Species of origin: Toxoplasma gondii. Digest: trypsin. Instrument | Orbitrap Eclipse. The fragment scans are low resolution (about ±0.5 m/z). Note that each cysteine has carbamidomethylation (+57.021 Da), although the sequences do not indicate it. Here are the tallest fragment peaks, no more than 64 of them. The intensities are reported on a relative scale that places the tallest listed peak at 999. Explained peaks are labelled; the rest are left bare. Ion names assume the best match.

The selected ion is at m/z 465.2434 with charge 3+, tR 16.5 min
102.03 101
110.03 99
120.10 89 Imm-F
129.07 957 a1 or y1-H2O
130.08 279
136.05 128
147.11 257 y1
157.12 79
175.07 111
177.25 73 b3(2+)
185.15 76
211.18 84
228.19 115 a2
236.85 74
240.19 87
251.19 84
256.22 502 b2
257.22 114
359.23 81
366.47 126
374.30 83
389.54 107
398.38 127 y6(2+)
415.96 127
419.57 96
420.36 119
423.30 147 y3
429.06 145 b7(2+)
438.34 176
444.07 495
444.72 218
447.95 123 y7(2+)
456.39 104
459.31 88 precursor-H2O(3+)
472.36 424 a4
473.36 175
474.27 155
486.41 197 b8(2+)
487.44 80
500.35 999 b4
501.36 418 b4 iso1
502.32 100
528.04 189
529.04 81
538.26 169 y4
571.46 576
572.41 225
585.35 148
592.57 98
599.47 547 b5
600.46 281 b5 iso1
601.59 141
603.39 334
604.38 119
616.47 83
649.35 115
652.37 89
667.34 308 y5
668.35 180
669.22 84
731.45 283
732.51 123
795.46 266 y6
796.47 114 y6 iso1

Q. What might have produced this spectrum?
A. {"RVPFVKEDM(ox)EK": "near certain"}